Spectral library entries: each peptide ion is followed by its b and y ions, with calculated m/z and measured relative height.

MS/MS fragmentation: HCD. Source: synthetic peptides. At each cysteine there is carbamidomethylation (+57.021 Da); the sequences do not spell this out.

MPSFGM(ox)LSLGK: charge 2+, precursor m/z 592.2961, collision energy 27
(147.113 : 3) (y(1)+);(204.134 : 9) (y(2)+);
(229.101 : 9) (b(2)+);(316.133 : 7) (b(3)+);
(317.218 : 3) (y(3)+);(361.199 : 1) (y(7)++);
(404.250 : 4) (y(4)+);(434.733 : 1) (y(8)++);
(463.201 : 2) (b(4)+);(478.250 : 4) (y(9)++);
(517.334 : 3) (y(5)+);(520.222 : 1) (b(5)+);
(526.776 : 100) (y(10)++);(664.370 : 2) (y(6)+);
(667.258 : 1) (b(6)+);(721.391 : 16) (y(7)+);
(780.342 : 1) (b(7)+);(867.374 : 1) (b(8)+);
(868.460 : 10) (y(8)+);(955.492 : 25) (y(9)+);
(980.458 : 1) (b(9)+);(1037.479 : 1) (b(10)+);
(1052.544 : 20) (y(10)+)

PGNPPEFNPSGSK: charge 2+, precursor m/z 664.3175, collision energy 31
(147.113 : 5) (y(1)+);(155.081 : 28) (b(2)+);
(234.145 : 4) (y(2)+);(269.124 : 91) (b(3)+);
(291.166 : 5) (y(3)+);(366.177 : 17) (b(4)+);
(378.198 : 2) (y(4)+);(463.230 : 2) (b(5)+);
(475.251 : 20) (y(5)+);(481.733 : 14) (y(9)++);
(530.259 : 100) (y(10)++);(587.280 : 5) (y(11)++);
(589.294 : 8) (y(6)+);(592.273 : 2) (b(6)+);
(736.362 : 9) (y(7)+);(739.341 : 1) (b(7)+);
(853.384 : 4) (b(8)+);(865.405 : 6) (y(8)+);
(962.458 : 42) (y(9)+);(1059.510 : 68) (y(10)+);
(1173.553 : 2) (y(11)+);(1181.522 : 1) (b(12)+);
(1230.575 : 7) (y(12)+)

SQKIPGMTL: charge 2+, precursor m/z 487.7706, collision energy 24
(132.102 : 46) (y(1)+);(216.098 : 25) (b(2)+);
(233.150 : 100) (y(2)+);(344.193 : 10) (b(3)+);
(371.699 : 6) (b(7)++);(421.212 : 3) (y(4)+);
(422.223 : 25) (b(8)++);(444.255 : 4) (y(8)++);
(457.277 : 51) (b(4)+);(518.264 : 56) (y(5)+);
(554.330 : 4) (b(5)+);(611.351 : 3) (b(6)+);
(631.348 : 5) (y(6)+);(742.392 : 47) (b(7)+);
(759.443 : 37) (y(7)+);(843.439 : 26) (b(8)+)

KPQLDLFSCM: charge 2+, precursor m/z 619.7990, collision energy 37
(150.058 : 45) (y(1)+);(226.155 : 17) (b(2)+);
(291.666 : 2) (b(5)++);(310.089 : 75) (y(2)+);
(354.214 : 10) (b(3)+);(397.121 : 9) (y(3)+);
(465.258 : 4) (b(8)++);(467.298 : 14) (b(4)+);
(582.325 : 35) (b(5)+);(695.409 : 100) (b(6)+);
(842.477 : 54) (b(7)+);(929.509 : 26) (b(8)+);
(1089.540 : 7) (b(9)+)

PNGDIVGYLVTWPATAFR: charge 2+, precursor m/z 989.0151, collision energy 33
(175.119 : 15) (y(1)+);(212.103 : 20) (b(2)+);
(269.124 : 14) (b(3)+);(322.187 : 2) (y(2)+);
(384.151 : 100) (b(4)+);(393.224 : 2) (y(3)+);
(497.235 : 38) (b(5)+);(565.309 : 5) (y(5)+);
(596.304 : 21) (b(6)+);(653.325 : 3) (b(7)+);
(662.362 : 67) (y(6)+);(797.443 : 2) (y(14)++);
(816.389 : 9) (b(8)+);(848.441 : 29) (y(7)+);
(854.956 : 6) (y(15)++);(929.473 : 10) (b(9)+);
(949.489 : 59) (y(8)+);(1028.541 : 6) (b(10)+);
(1048.557 : 51) (y(9)+);(1161.641 : 50) (y(10)+);
(1324.705 : 16) (y(11)+);(1381.726 : 78) (y(12)+);
(1480.795 : 33) (y(13)+);(1593.879 : 2) (y(14)+)

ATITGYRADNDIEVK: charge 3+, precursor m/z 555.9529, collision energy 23
(147.113 : 2) (y(1)+);(173.092 : 14) (b(2)+);
(246.181 : 4) (y(2)+);(286.176 : 1) (b(3)+);
(375.224 : 1) (y(3)+);(387.224 : 4) (b(4)+);
(444.245 : 1) (b(5)+);(488.308 : 2) (y(4)+);
(530.275 : 1) (y(9)++);(603.335 : 1) (y(5)+);
(611.807 : 4) (y(10)++);(640.318 : 42) (y(11)++);
(646.318 : 1) (b(12)++);(690.841 : 100) (y(12)++);
(710.839 : 1) (b(13)++);(717.378 : 1) (y(6)+);
(747.383 : 74) (y(13)++);(797.907 : 7) (y(14)++);
(903.442 : 1) (y(8)+)

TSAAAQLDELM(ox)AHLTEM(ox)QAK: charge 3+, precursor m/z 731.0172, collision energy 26
(147.113 : 6) (y(1)+);(189.087 : 30) (b(2)+);
(218.150 : 4) (y(2)+);(260.124 : 45) (b(3)+);
(331.161 : 38) (b(4)+);(346.208 : 2) (y(3)+);
(402.198 : 19) (b(5)+);(487.242 : 1) (y(8)++);
(493.244 : 5) (y(4)+);(522.761 : 3) (y(9)++);
(530.257 : 10) (b(6)+);(596.278 : 6) (y(10)++);
(622.286 : 3) (y(5)+);(643.341 : 7) (b(7)+);
(652.820 : 13) (y(11)++);(717.342 : 22) (y(12)++);
(723.334 : 10) (y(6)+);(758.368 : 2) (b(8)+);
(774.855 : 79) (y(13)++);(831.397 : 96) (y(14)++);
(836.418 : 8) (y(7)+);(887.411 : 39) (b(9)+);
(895.427 : 73) (y(15)++);(923.422 : 3) (b(17)++);
(930.945 : 100) (y(16)++);(966.464 : 51) (y(17)++);
(973.477 : 13) (y(8)+);(1001.982 : 40) (y(18)++);
(1044.514 : 6) (y(9)+);(1045.498 : 9) (y(19)++);
(1191.550 : 4) (y(10)+);(1304.634 : 3) (y(11)+);
(1433.676 : 1) (y(12)+);(1548.703 : 1) (y(13)+)

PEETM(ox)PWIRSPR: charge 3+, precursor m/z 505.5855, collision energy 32
(175.119 : 6) (y(1)+);(227.103 : 40) (b(2)+);
(258.156 : 1) (y(4)++);(272.172 : 4) (y(2)+);
(314.698 : 1) (y(5)++);(356.145 : 9) (b(3)+);
(359.204 : 6) (y(3)+);(407.738 : 1) (y(6)++);
(456.264 : 28) (y(7)++);(457.193 : 2) (b(4)+);
(515.305 : 1) (y(4)+);(529.782 : 6) (y(8)++);
(580.306 : 29) (y(9)++);(604.228 : 2) (b(5)+);
(628.389 : 1) (y(5)+);(644.827 : 75) (y(10)++);
(709.348 : 100) (y(11)++);(911.521 : 3) (y(7)+)

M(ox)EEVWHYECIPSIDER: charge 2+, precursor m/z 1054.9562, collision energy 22
(304.162 : 100) (y(2)+);(406.128 : 18) (b(3)+);
(419.188 : 23) (y(3)+);(505.196 : 21) (b(4)+);
(716.357 : 81) (y(6)+);(802.862 : 29) (y(12)++);
(828.334 : 36) (b(6)+);(991.398 : 23) (b(7)+);
(1281.578 : 29) (y(10)+);(1393.555 : 41) (b(10)+);
(1418.637 : 35) (y(11)+);(1690.724 : 18) (b(13)+);
(1805.751 : 37) (b(14)+)

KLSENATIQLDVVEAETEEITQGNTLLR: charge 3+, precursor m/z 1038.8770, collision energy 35
(175.119 : 100) (y(1)+);(288.203 : 31) (y(2)+);
(401.287 : 13) (y(3)+);(502.335 : 18) (y(4)+);
(607.325 : 17) (b(11)++);(643.341 : 19) (b(6)+);
(673.399 : 78) (y(6)+);(744.389 : 22) (b(7)+);
(801.458 : 49) (y(7)+);(857.473 : 46) (b(8)+);
(902.505 : 92) (y(8)+);(921.478 : 12) (b(17)++);
(985.531 : 28) (b(9)+);(1015.589 : 38) (y(9)+);
(1050.521 : 11) (b(19)++);(1144.632 : 35) (y(10)+);
(1213.642 : 42) (b(11)+);(1273.675 : 28) (y(11)+);
(1312.711 : 12) (b(12)+);(1374.722 : 17) (y(12)+)